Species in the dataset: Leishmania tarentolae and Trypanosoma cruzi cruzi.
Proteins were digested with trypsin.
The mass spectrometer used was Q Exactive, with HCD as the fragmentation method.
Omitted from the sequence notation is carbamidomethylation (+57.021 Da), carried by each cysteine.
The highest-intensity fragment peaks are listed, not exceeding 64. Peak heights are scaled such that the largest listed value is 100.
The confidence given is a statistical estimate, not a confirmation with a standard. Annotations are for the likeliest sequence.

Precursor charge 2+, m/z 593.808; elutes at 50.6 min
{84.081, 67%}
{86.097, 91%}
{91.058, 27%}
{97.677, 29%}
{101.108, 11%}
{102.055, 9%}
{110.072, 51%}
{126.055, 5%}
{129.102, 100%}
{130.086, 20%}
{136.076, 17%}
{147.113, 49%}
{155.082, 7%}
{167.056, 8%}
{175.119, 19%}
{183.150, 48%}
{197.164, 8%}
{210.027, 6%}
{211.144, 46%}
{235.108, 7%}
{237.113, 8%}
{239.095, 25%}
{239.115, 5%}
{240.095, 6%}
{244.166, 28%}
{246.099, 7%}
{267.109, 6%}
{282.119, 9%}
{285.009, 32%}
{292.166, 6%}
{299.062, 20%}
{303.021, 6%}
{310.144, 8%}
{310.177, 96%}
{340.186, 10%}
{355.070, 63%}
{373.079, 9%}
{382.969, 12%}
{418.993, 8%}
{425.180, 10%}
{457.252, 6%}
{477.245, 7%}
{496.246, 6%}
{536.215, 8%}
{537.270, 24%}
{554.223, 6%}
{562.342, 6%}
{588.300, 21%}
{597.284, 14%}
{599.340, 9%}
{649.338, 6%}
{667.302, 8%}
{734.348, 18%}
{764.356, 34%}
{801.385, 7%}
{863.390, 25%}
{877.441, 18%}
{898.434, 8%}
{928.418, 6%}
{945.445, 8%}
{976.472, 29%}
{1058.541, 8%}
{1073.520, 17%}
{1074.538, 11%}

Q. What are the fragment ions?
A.
m/z 147.113: y1+
m/z 310.177: y2+
m/z 496.246: y4+
m/z 597.284: y5+
m/z 734.348: y6+
m/z 863.390: y7+
m/z 976.472: y8+
m/z 1073.520: y9+
m/z 537.270: y9++
m/z 211.144: b2+
m/z 877.441: b8+
m/z 129.102: y1-H2O+
m/z 130.086: y1-NH3+
m/z 292.166: y2-H2O+
m/z 183.150: a2+
m/z 239.115: int. HT
m/z 267.109: int. EH
m/z 340.186: int. PLE
m/z 425.180: int. HTAD
m/z 477.245: int. PLEH
m/z 84.081: K-NH3 immonium
m/z 86.097: L/I immonium
m/z 101.108: K immonium
m/z 102.055: E immonium
m/z 110.072: H immonium
m/z 136.076: Y immonium

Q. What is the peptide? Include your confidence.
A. IPLEHTADYK - 0.99

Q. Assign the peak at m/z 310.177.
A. The annotation at m/z 310.177 is y2+, which stands for the last 2 residues (YK), charge 1+.